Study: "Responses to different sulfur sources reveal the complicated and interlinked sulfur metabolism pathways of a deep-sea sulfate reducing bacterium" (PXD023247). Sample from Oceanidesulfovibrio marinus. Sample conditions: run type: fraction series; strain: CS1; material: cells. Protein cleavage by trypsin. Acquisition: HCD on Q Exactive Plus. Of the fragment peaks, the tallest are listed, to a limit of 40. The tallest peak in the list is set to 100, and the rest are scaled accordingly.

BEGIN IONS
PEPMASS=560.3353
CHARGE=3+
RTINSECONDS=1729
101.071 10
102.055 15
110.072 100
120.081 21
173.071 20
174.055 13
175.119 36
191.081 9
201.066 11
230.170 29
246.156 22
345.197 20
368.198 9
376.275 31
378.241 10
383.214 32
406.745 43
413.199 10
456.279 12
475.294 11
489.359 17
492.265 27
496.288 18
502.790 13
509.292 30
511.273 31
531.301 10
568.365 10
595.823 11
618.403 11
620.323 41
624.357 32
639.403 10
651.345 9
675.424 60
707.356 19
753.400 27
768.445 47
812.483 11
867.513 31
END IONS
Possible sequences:
#1 [+229.1629]-PLQAEVHGELK[+229.1629]: 99%
Calculated monoisotopic mass: 1677.9820 Da
Precursor error: +1.3 ppm
Bond coverage: 8 of 10
Taxon: Oceanidesulfovibrio marinus
Neutral mass: 1677.984 Da
Identified fragments:
imm Q 101.071
imm E 102.055
imm H 110.072
whole tag 230.170
y1 376.275
y5++ 406.745
y6++ 456.279
y2 489.359
b7++ 502.790
b8++ 531.301
b3 568.365
b9++ 595.823
y3 618.403
b4 639.403
y4 675.424
b5 768.445
y5 812.483
b6 867.513